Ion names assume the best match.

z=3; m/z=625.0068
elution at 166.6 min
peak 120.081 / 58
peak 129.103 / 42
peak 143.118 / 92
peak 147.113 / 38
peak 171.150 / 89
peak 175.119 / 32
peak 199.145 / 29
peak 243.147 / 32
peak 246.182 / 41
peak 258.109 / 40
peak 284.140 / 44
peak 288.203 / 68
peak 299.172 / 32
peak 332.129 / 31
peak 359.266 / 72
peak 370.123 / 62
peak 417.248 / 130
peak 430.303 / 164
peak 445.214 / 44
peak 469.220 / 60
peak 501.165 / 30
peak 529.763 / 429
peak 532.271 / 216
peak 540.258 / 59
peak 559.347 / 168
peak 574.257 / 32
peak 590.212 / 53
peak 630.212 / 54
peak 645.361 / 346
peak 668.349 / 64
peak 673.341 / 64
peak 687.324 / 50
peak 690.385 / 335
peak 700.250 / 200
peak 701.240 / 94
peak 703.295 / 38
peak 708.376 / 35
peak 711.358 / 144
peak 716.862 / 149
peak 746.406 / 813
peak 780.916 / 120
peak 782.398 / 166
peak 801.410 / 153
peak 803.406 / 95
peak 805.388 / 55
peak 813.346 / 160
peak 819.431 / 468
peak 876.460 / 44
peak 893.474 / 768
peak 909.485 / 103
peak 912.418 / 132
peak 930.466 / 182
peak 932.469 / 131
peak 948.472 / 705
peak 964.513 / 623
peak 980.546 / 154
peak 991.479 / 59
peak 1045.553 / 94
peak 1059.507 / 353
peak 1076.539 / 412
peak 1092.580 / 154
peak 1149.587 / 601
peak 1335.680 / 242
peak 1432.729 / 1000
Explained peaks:
mz,ion
1432.729,y12
746.406,y6
893.474,y7
964.513,y8
1149.587,y10
645.361,y5
1335.680,y11
532.271,y4
1092.580,y9
980.546,b9
716.862,y12++
417.248,y3
780.916,y13++
909.485,b8
171.150,a2
288.203,y2
668.349,y11++
469.220,PWGQ internal
540.258,PWGQA internal
120.081,imm(F)
687.324,PWGQAF internal
876.460,y7-NH3
284.140,PW internal
175.119,y1
243.147,NK internal
199.145,b2
Candidate: VVNKPWGQAFTLDEIR
Probability correct: 0.99
Modified residues: none
Chemical formula: C86H133N23O24
Theoretical neutral mass: 1871.9894 Da
Precursor mass error: +4.9 ppm
Matched intensity: 52%
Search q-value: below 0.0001
Neutral mass: 1871.999 Da
Residues the ladder does not order: none

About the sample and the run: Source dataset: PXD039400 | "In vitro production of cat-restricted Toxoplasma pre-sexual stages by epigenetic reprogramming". The study covers Homo sapiens and Toxoplasma gondii RH. Recorded for this sample: strain: RH AP2XII-1 mAID / AP2XI-2 mAID; material: infected human foreskin fibroblast cells; genotype: AP2XII-1 and AP2XI-2 conditional double knockdown (auxin-inducible degron); treatment: indole-3-acetic acid (AP2 depletion); time: 48 h; medium: DMEM with 10% fetal bovine serum. Protein digestion was performed with trypsin. Recorded on Q Exactive HF.